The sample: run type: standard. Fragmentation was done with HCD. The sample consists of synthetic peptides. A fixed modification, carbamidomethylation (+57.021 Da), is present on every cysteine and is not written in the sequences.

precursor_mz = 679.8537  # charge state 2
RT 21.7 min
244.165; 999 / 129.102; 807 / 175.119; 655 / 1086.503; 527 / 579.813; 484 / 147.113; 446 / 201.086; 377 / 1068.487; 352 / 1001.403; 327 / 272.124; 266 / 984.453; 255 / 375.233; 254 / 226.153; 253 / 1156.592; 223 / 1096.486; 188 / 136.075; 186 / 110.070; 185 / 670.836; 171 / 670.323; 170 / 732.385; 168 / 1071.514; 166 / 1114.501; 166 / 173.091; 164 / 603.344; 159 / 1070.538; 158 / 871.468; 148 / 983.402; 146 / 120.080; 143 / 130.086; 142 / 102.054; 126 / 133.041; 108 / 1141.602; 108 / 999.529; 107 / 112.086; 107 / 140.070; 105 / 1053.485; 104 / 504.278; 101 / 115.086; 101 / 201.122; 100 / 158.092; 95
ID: AEAAQREVESLR (secure)
Mods: none | Intensity explained: 38% | Backbone bonds with an ion: 8 of 11 | Residues the ladder does not order: A1-E2, A4-R6
Fragment annotation:
- y1, 175.119
- y3, 375.233
- y4, 504.278
- y5, 603.344
- y6, 732.385
- y10(2+), 579.813
- b2, 201.086
- b3, 272.124
- b10, 1071.514
- y1-NH3, 158.092
- y7-NH3, 871.468
- y8-NH3, 999.529
- y9-NH3, 1070.538
- y10-NH3, 1141.602
- b10-H2O, 1053.485
- a2, 173.091
- imm(E), 102.054
- imm(R-NH3), 112.086